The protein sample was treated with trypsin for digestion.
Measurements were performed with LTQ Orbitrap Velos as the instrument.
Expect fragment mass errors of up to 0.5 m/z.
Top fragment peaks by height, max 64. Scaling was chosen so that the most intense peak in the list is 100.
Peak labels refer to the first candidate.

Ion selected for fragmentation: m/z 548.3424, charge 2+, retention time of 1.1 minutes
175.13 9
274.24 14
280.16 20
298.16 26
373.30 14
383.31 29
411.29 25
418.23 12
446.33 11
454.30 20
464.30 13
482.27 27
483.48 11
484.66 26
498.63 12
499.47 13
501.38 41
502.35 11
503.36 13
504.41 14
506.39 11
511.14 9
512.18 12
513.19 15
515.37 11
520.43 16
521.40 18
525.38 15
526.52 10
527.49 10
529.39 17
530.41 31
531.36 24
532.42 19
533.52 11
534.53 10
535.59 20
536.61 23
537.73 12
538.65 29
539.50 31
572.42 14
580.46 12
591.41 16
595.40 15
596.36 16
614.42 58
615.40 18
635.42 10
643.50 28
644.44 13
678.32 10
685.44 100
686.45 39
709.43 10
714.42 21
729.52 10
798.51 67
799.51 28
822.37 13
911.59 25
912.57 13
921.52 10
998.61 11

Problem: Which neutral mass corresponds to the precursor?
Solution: M = (m/z − 1.00728) × 2 = 1094.670 Da.

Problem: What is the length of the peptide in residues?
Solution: It contains 10 residues.

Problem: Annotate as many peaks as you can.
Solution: 175.13 = y1 +R | 274.24 = y2 +V | 373.30 = y3 +V | 501.38 = y4 +Q | 614.42 = y5 +L | 685.44 = y6 +A | 798.51 = y7 +I | 911.59 = y8 +I | 998.61 = y9 +S | 298.16 = b3 +PSI | 411.29 = b4 +I | 482.27 = b5 +A | 595.40 = b6 +L | 921.52 = b9 +QVV | 280.16 = b3-H2O | 464.30 = b5-H2O | 383.31 = a4 | 539.50 = precursor-H2O²⁺ | 502.35 = y4 13C | 615.40 = y5 13C | 686.45 = y6 13C | 799.51 = y7 13C | 912.57 = y8 13C

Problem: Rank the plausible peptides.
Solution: PSIIALQVVR
Est. probability: 99%